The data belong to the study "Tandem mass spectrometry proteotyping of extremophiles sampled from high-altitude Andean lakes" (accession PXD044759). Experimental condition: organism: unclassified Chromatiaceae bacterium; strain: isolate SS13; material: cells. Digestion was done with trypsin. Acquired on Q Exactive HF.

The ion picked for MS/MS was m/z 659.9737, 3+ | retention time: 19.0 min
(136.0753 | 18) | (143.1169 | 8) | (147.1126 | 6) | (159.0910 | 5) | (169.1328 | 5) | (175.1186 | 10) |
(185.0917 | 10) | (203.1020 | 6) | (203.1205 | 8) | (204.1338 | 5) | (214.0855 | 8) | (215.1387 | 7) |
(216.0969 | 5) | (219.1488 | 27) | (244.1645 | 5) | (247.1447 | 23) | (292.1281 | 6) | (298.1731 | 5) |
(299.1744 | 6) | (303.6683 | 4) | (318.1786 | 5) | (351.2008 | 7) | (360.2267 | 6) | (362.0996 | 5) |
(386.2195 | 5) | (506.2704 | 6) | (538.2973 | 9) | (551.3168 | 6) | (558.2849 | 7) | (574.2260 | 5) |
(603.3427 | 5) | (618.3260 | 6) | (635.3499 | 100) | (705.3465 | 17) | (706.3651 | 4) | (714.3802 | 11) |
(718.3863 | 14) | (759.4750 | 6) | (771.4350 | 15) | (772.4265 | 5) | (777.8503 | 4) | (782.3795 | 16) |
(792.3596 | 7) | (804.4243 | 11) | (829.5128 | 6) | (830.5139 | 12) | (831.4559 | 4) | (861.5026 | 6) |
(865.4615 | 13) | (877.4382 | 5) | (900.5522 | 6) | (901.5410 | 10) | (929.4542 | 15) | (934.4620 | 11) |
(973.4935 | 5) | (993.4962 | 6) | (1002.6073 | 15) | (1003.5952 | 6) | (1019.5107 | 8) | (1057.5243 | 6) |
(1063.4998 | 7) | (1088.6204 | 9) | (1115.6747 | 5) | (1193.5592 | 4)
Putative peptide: VFIMDDAEQFM[+15.9949]PSYLR
Posterior probability: 0.99
Calculated monoisotopic mass: 1976.9012 Da
Explained intensity: 44%
Cleavages seen: 8 of 15
Measured neutral mass: 1976.899 Da
Stretches of unproven order: V1-F2, M4-A7, E8-Q9, S13-L15
Peak assignments: y1 175.1186, y4 538.2973, y5 635.3499, y5(2+) 318.1786, y6 782.3795, y7 929.4542, b2 247.1447, b3 360.2267, b7 792.3596, y5-NH3 618.3260, y6-CH4SO 718.3863, a2 219.1488, internal-PS 185.0917, internal-MDD 362.0996, Y immonium 136.0753